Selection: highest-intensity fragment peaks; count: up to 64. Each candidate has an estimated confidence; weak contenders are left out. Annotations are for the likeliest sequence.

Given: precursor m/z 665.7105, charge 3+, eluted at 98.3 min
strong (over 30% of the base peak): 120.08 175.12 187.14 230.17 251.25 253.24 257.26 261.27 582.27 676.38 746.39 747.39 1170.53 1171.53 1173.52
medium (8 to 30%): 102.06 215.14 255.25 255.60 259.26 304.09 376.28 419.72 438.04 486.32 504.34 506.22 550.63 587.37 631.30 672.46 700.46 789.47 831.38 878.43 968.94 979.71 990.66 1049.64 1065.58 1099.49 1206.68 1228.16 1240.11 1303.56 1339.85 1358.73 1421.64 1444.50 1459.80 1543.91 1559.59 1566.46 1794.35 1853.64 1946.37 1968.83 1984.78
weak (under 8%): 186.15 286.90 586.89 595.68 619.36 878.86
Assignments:
- cleaved tag, 230.17
- y4+, 676.38
- a2+, 187.14
- immonium F, 120.08
- y1+, 376.28
- y2+, 504.34
- y2-H2O+, 486.32
- b4+, 700.46
- y5+, 789.47
- y7+, 1065.58
- b2+, 215.14
- immonium E, 102.06
- a4+, 672.46
- y3+, 619.36
Shortlist:
#1 TIQK[TMT6plex]TEFEIGDQK[TMT6plex] [high, 99%]
Molecular formula: C83[13C]8H149N19[15N]2O28; Calculated monoisotopic mass: 1994.1090 Da; Share of listed intensity explained: 22%; Cleavages seen: 8 of 12; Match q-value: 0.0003; Protein match: CD80-like immunoglobulin C2-set domain-containing protein (MGAL_10B046992, A0A8B6GVE1); Location: 138-150; Neutral mass: 1994.110 Da

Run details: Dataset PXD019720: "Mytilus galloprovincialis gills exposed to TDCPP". The sample was taken from Mytilus galloprovincialis. Experimental condition: run type: fraction series; material: gills; mixed conditions: control, solvent control (acetone) and TDCPP 10 µg/L at 7 and 28 days; extract: high pH reversed-phase peptide fraction; fraction: fraction 3. Digested with trypsin. Instrument of acquisition: LTQ Orbitrap Elite.